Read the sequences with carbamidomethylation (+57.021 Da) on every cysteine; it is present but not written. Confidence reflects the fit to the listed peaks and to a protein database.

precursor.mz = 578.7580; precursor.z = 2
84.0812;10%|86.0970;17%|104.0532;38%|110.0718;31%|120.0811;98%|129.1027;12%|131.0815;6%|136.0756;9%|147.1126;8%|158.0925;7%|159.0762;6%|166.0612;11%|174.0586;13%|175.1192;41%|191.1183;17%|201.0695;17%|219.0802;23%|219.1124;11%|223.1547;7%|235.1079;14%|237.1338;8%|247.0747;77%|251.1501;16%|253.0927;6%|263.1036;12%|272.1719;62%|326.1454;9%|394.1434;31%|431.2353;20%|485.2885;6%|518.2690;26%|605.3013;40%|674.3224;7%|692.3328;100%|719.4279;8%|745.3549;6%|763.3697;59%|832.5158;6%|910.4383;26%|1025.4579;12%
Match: MDFASSSGGAAR
Estimated confidence: firm, 99%
Elemental formula: C46H73N15O18S
Monoisotopic mass: 1155.4979 Da
Mass error: +3.1 ppm
Bonds covered: 8 of 11
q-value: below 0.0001
From protein: ATP/GTP-binding protein (OGH68_26210, A0ABY6ICA2)
Residues: 1-12
Species: Streptomyces peucetius
Neutral mass: 1155.501 Da
Stretches of unproven order: G8-A11
Fragment matches: imm M at 104.0532 | imm F at 120.0811 | internal AS-CO at 131.0815 | y1-NH3 at 158.0925 | internal AS at 159.0762 | y1 at 175.1192 | internal FA-CO at 191.1183 | a2 at 219.0802 | internal FA at 219.1124 | internal DF-CO at 235.1079 | b2 at 247.0747 | internal DF at 263.1036 | b3 at 394.1434 | y5 at 431.2353 | y6 at 518.2690 | y7 at 605.3013 | y8-H2O at 674.3224 | y8 at 692.3328 | y9-H2O at 745.3549 | y9 at 763.3697 | y10 at 910.4383 | y11 at 1025.4579

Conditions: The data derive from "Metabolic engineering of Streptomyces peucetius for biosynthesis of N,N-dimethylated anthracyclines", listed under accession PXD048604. Species of origin: Streptomyces peucetius subsp. caesius. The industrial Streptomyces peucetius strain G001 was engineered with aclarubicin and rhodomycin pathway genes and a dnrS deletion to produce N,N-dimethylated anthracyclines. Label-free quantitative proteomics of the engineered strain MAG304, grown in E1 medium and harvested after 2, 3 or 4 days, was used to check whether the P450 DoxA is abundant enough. Protein digestion was performed with trypsin. Fragmentation: HCD; instrument: Q Exactive HF.